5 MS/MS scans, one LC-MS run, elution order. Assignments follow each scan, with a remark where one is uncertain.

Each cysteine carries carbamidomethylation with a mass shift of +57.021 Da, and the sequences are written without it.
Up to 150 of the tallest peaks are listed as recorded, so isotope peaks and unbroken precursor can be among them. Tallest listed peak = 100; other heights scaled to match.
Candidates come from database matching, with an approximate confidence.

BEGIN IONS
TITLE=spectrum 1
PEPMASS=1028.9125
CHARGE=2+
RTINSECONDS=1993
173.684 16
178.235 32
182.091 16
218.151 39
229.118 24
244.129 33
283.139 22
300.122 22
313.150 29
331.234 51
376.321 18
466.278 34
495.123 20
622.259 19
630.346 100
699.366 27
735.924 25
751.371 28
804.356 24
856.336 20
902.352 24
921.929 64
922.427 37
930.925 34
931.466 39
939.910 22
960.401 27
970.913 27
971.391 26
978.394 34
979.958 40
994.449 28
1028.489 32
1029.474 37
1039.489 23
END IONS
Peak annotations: 218.15 y2 +AK; 331.23 y3 +L; 630.35 y6 +PSD; 244.13 b2 +KD; 699.37 y7-H3PO4; 313.15 b3-H3PO4; 804.36 b7-H3PO4
Peptide call: KDS[Phospho]FSQESSPSS[Phospho]PSDLAK
P(correct): 30%
Also possible: KDSFSQESS[Phospho]PSS[Phospho]PSDLAK (10%); KDSFSQES[Phospho]SPSS[Phospho]PSDLAK (10%); KDSFS[Phospho]QESSPSS[Phospho]PSDLAK (10%)
Measured neutral mass: 2055.810 Da

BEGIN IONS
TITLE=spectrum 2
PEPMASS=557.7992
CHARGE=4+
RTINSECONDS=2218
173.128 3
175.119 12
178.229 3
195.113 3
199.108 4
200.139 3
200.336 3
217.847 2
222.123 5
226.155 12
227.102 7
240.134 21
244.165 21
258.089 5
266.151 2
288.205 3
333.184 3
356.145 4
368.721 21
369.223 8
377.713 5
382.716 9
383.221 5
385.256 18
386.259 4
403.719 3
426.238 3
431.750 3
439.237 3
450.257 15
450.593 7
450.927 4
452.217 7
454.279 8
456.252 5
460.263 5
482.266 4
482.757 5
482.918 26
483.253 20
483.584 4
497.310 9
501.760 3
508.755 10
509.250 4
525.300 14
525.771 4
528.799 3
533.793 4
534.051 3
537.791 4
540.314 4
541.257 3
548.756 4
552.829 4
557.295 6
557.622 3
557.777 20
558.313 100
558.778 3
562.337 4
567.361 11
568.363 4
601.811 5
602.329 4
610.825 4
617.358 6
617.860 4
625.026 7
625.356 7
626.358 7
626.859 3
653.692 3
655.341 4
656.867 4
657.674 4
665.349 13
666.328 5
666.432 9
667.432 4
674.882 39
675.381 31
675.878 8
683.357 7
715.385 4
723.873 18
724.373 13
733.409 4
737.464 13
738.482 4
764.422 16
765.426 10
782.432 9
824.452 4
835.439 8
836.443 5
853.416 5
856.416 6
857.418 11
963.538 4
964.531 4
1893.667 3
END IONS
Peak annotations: 175.12 y1 +R; 288.21 y2 +I; 385.26 y3 +P; 665.35 y5 +LS[Phospho]; 835.44 y7 +AV; 963.54 y8 +K; 482.27 y8++; 610.83 y10++ +EQ; 723.87 y12++ +PE; 482.92 y12+++; 657.67 y17+++; 782.43 b7; 454.28 y4-H3PO4; 567.36 y5-H3PO4; 666.43 y6-H3PO4; 737.46 y7-H3PO4; 497.31 y9-H3PO4++; 537.79 y9-NH3++; 601.81 y10-H2O++; 666.33 y11-H2O++; 674.88 y12-H3PO4++; 824.45 y15-H3PO4++; 240.13 b2-H2O; 333.18 b6-H2O++; 764.42 b7-H2O; 382.72 b7-H2O++; 199.11 internal PE-CO; 200.14 internal KA; 226.16 internal KP; 227.10 internal PE; 356.15 internal PEE; 426.24 internal PKAE; 525.30 internal PKAEV; 383.22 b7-H2O++ M+1; 386.26 y3 M+1; 483.25 y12+++ M+1; 483.58 y12+++ M+2; 568.36 y5-H3PO4 M+1; 667.43 y6-H3PO4 M+1; 675.38 y12-H3PO4++ M+1; 675.88 y12-H3PO4++ M+2; 724.37 y12++ M+1; 765.43 b7-H2O M+1; 836.44 y7 M+1
Peptide call: EKPKAEVPEEQKAVLS[Phospho]PIR
P(correct): 99%
Also possible: none found
Chemical formula: C95H163N26O33P; Measured neutral mass: 2227.168 Da; Stretches of unproven order: E1-K2, P3-V7, P8-E9, E10-Q11, A13-V14, L15-S16

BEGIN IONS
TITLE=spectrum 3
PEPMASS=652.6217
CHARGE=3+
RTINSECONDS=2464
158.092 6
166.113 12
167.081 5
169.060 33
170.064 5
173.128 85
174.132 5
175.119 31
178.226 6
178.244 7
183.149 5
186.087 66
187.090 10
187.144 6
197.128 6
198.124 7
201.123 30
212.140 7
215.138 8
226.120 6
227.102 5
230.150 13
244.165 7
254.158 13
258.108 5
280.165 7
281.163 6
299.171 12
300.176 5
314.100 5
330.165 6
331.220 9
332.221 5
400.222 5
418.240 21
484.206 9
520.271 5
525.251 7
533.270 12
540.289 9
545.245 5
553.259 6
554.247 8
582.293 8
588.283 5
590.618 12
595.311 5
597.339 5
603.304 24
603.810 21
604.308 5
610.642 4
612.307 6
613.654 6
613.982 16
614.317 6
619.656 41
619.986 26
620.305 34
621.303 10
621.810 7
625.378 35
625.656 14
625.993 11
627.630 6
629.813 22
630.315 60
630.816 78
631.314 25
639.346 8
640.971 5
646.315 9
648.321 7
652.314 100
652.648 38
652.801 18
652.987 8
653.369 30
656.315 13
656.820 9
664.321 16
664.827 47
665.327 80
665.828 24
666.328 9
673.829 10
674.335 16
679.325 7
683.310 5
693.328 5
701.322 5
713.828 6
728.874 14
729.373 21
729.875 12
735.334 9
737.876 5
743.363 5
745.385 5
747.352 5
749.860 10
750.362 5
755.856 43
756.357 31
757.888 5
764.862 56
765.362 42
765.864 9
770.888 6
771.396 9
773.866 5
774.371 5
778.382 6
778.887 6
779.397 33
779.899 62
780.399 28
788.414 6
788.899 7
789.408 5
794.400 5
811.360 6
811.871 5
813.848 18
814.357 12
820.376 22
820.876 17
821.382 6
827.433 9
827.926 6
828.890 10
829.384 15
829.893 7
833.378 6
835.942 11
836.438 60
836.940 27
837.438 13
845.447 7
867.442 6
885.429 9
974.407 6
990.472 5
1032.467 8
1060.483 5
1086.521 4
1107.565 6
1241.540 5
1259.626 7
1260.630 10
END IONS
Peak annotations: 175.12 y1 +R; 418.24 y4 +GSV; 533.27 y5 +D; 620.31 y6 +S; 813.85 y14++; 201.12 b2 +SL; 330.17 b3 +E; 158.09 y1-NH3; 764.86 y14-H3PO4++; 829.38 y15-H3PO4++; 173.13 a2; 174.13 a2 M+1; 621.30 y6 M+1; 765.36 y14-H3PO4++ M+1; 765.86 y14-H3PO4++ M+2; 814.36 y14++ M+1; 829.89 y15-H3PO4++ M+1
Peptide call: SLEPRPWS[Phospho]STDSDGSVR
P(correct): 60%
Also possible: SLEPRPWSS[Phospho]TDSDGSVR (20%); SLEPRPWSST[Phospho]DSDGSVR (5%)
Measured neutral mass: 1954.843 Da

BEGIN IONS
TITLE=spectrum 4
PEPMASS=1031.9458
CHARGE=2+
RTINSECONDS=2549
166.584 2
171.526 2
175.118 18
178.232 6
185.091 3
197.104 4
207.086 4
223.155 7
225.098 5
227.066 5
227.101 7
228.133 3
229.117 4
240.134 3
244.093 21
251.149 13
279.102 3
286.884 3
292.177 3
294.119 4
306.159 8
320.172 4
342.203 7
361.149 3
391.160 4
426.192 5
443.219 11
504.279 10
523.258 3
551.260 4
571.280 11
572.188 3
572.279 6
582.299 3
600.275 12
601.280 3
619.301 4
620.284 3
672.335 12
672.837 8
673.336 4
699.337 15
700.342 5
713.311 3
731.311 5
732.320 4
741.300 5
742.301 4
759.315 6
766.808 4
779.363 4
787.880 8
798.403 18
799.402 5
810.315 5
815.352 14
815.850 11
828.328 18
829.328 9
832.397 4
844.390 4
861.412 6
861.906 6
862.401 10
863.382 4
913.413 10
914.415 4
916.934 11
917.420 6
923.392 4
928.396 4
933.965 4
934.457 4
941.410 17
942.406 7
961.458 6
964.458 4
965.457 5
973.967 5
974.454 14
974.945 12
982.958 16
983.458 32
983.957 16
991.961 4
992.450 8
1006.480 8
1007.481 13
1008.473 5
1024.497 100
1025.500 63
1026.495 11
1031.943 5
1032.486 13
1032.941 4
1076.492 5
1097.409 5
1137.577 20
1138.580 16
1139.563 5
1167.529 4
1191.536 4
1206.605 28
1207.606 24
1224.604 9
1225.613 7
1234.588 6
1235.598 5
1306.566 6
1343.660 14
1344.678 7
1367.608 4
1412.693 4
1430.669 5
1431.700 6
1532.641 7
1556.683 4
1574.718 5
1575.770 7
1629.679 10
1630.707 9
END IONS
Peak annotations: 175.12 y1 +R; 306.16 y2 +M; 443.22 y3 +H; 571.28 y4 +Q; 699.34 y5 +Q; 798.40 y6 +V; 1024.50 y8 +PE; 1137.58 y9 +L; 244.09 b2 +DQ; 391.16 b3 +F; 759.32 b7; 426.19 y3-NH3; 1006.48 y8-H2O; 1007.48 y8-NH3; 1206.61 y10-H3PO4; 1343.66 y11-H3PO4; 672.34 y11-H3PO4++; 787.88 y14-H3PO4++; 861.41 y15-H3PO4++; 227.07 b2-NH3; 741.30 b7-H2O; 828.33 b8-H3PO4; 941.41 b9-H3PO4; 731.31 a7; 982.96 p-H3PO4++; 1031.94 p++; 197.10 internal SH-CO; 207.09 internal SH-H2O; 225.10 internal SH; 227.10 internal PE; 228.13 internal VQ; 229.12 internal EV; 572.28 y4 M+1; 672.84 y11-H3PO4++ M+1; 673.34 y11-H3PO4++ M+2; 700.34 y5 M+1; 732.32 a7 M+1; 742.30 b7-H2O M+1; 799.40 y6 M+1; 829.33 b8-H3PO4 M+1; 861.91 y15-H3PO4++ M+1; 862.40 y15-H3PO4++ M+2; 942.41 b9-H3PO4 M+1; 983.46 p-H3PO4++ M+1; 983.96 p-H3PO4++ M+2; 1025.50 y8 M+1; 1026.50 y8 M+2; 1138.58 y9 M+1; 1207.61 y10-H3PO4 M+1
Peptide call: DQFGSSHS[Phospho]LPEVQQHMR
P(correct): 98%
Also possible: none found
Chemical formula: C83H128N27O31PS; Measured neutral mass: 2061.877 Da; Stretches of unproven order: D1-Q2, G4-H7, P10-E11

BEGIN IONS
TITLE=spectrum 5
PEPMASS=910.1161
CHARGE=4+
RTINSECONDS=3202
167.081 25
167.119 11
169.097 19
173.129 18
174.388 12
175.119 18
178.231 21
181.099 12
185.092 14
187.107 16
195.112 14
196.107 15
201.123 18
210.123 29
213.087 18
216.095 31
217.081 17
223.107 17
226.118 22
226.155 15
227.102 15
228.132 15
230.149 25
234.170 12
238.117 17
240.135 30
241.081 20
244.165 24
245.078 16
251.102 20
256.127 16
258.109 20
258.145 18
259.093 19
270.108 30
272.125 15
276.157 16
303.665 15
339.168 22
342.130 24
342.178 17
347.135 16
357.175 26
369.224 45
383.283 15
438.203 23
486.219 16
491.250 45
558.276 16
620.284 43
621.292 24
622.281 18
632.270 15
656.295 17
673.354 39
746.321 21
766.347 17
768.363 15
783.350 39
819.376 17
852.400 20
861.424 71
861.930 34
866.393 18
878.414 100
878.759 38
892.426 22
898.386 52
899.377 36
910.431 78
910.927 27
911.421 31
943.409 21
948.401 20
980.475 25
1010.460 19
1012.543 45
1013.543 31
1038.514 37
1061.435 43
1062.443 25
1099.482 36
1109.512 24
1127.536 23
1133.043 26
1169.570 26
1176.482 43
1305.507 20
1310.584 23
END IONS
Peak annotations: 276.16 y2 +EK; 491.25 y4 +SQ; 620.28 y5 +E; 783.35 y6 +Y; 898.39 y7 +D; 1061.44 y8 +Y; 1176.48 y9 +D; 1305.51 y10 +E; 256.13 b3 +TPG; 632.27 b6 +DFN; 258.15 y2-H2O; 181.10 b2-H2O; 238.12 b3-H2O; 228.13 a3; 270.11 internal PGD; 342.13 internal PDE; 621.29 y5 M+1; 1062.44 y8 M+1
Peptide call: TPGDFNYAYQKPENAAGS[Phospho]PDEEDYDYESQEK
P(correct): 55%
Also possible: T[Phospho]PGDFNYAYQKPENAAGSPDEEDYDYESQEK (25%); TPGDFNYAY[Phospho]QKPENAAGSPDEEDYDYESQEK (5%)
Measured neutral mass: 3636.435 Da

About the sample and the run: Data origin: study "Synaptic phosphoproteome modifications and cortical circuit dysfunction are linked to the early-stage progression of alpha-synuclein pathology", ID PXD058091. This sample is of Mus musculus origin. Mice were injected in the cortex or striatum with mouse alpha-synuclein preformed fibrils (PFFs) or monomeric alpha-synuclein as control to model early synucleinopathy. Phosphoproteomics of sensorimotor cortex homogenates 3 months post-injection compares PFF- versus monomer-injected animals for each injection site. Experimental condition: strain: C57; material: sensorimotor cortex homogenate; treatment: alpha-synuclein preformed fibrils; time: 3 months post-injection; extract: phosphopeptide enrichment (PolyMAC). Digestion protease: trypsin. Acquired on Orbitrap Fusion Lumos with HCD.